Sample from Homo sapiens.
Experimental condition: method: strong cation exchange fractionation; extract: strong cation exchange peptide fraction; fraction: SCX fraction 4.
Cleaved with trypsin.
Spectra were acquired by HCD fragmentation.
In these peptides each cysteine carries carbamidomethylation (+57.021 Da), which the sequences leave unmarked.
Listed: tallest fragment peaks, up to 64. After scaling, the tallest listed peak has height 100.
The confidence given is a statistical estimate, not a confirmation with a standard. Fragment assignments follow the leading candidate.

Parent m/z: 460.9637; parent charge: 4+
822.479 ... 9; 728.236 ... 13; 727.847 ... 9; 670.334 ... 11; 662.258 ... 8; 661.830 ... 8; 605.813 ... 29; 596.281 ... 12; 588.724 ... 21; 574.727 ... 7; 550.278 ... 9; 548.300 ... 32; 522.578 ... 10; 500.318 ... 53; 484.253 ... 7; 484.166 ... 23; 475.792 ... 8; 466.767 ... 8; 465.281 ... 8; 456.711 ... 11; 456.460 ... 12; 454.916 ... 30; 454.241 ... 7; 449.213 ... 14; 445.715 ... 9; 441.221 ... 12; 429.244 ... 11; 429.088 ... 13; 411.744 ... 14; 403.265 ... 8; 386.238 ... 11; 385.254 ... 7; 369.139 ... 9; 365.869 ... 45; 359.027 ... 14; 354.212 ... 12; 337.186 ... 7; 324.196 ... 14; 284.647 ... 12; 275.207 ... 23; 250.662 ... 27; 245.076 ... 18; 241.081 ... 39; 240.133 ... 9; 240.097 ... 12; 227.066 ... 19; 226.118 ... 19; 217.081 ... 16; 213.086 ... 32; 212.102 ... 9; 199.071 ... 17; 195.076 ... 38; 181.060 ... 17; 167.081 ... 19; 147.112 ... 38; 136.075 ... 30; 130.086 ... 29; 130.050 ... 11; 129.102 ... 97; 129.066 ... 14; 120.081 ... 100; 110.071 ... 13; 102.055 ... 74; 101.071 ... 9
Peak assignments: 147.112: y1 +K; 275.207: y2 +K; 403.265: y3 +Q; 500.318: y4 +P; 250.662: y4++; 324.196: y5++ +F; 466.767: y7++ +RE; 548.300: y8++ +Y; 365.869: y8+++; 605.813: y9++ +D; 670.334: y10++ +E; 727.847: y11++ +D; 129.102: y1-H2O; 130.086: y1-NH3; 385.254: y3-H2O; 386.238: y3-NH3; 240.097: b2-H2O; 241.081: b2-NH3; 369.139: b3-H2O; 484.166: b4-H2O; 728.236: b6-H2O; 588.724: b9-H2O++; 662.258: b10-H2O++; 101.071: a1; 456.460: p-H2O++++; 456.711: p-NH3++++; 217.081: internal-ED-CO; 226.118: internal-PQ; 227.066: internal-ED-H2O; 245.076: internal-ED; 354.212: internal-PQK; 449.213: internal-YRE; 596.281: internal-YREF; 102.055: E immonium; 120.081: F immonium; 136.075: Y immonium
Rank 1: QEEDEDYREFPQKK (99%)
Elemental formula: C79H117N21O30
Precursor mass error: -1.0 ppm
Protein's organism: Homo sapiens